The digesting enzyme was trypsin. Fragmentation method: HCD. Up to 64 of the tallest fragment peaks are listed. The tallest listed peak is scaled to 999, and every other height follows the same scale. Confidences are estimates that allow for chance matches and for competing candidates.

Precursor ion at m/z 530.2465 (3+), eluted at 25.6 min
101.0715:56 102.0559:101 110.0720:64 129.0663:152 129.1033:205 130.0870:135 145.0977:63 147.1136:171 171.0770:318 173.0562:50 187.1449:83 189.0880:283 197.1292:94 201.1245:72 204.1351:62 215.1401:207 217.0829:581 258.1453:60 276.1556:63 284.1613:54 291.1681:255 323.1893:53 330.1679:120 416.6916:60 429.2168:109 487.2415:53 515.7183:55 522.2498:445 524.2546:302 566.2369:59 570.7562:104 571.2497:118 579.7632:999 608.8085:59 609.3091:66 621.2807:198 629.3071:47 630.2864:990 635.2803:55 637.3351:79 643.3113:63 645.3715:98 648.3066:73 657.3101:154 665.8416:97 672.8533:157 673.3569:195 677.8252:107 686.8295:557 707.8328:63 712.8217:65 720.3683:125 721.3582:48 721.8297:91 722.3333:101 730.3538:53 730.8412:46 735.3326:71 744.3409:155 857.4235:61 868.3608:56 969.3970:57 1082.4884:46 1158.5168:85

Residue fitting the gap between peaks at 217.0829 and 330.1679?
The separation is 113.0850, consistent with leucine or isoleucine (L/I) at residue mass 113.0841.

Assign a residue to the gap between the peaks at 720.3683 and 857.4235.
With a residue mass of 137.0589, histidine (H) matches the gap of 137.0552.

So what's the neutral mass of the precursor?
From (m/z − 1.00728) × 3 we get 1587.718 Da.

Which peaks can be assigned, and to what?
147.1136 = y1 | 204.1351 = y2 | 291.1681 = y3 | 720.3683 = y7 | 857.4235 = y8 | 429.2168 = y8++ | 522.2498 = y10++ | 1158.5168 = y11 | 579.7632 = y11++ | 630.2864 = y12++ | 686.8295 = y13++ | 744.3409 = y14++ | 217.0829 = b2 | 330.1679 = b3 | 129.1033 = y1-H2O | 130.0870 = y1-NH3 | 570.7562 = y11-H2O++ | 571.2497 = y11-NH3++ | 621.2807 = y12-H2O++ | 677.8252 = y13-H2O++ | 735.3326 = y14-H2O++ | 189.0880 = a2 | 173.0562 = internal N[+0.9840]G | 187.1449 = internal LT-CO | 197.1292 = internal LT-H2O | 215.1401 = internal LT | 102.0559 = imm(E) | 110.0720 = imm(H)

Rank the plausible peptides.
TDLTN[+0.9840]GEHARSDSGK
P(correct): 0.99

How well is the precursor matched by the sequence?
Since the calculated m/z is 530.2448, the error works out to +3.3 ppm.

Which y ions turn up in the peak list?
y1, y2, y3, y7, y8, y10, y11, y12, y13 and y14.

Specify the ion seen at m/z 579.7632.
At m/z 579.7632 the ion is y11++, which denotes the last 11 residues (NGEHARSDSGK), charge 2+.